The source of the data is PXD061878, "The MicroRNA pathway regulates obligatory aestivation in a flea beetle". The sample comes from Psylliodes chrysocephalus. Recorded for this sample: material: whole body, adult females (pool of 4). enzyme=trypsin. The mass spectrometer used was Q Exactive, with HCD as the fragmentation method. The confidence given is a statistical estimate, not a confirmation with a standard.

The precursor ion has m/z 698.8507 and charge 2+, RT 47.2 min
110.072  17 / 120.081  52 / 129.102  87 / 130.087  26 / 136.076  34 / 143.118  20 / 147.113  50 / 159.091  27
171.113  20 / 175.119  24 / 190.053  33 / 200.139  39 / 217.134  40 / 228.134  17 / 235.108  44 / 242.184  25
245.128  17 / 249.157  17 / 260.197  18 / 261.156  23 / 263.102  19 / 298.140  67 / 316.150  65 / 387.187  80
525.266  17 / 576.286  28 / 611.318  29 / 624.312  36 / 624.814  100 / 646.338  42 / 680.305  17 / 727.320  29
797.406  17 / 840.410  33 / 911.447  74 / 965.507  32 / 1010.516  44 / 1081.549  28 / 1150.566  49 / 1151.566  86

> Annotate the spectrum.
y1-H2O (129.102) | y1-NH3 (130.087) | imm Y (136.076) | y1 (147.113) | y2 (261.156) | b3-H2O (298.140) | b3 (316.150) | b4 (387.187) | y4 (525.266) | y6 (727.320) | y7 (840.410) | y8 (911.447) | y9 (1010.516) | y10 (1081.549)

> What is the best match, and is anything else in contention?
DSLAVALSDTYNK, probability 99%

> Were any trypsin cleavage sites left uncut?
No, none.

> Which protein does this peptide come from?
NAD(+) kinase (PSYICH_LOCUS14739, A0A9P0DDV8), residues 301 to 313.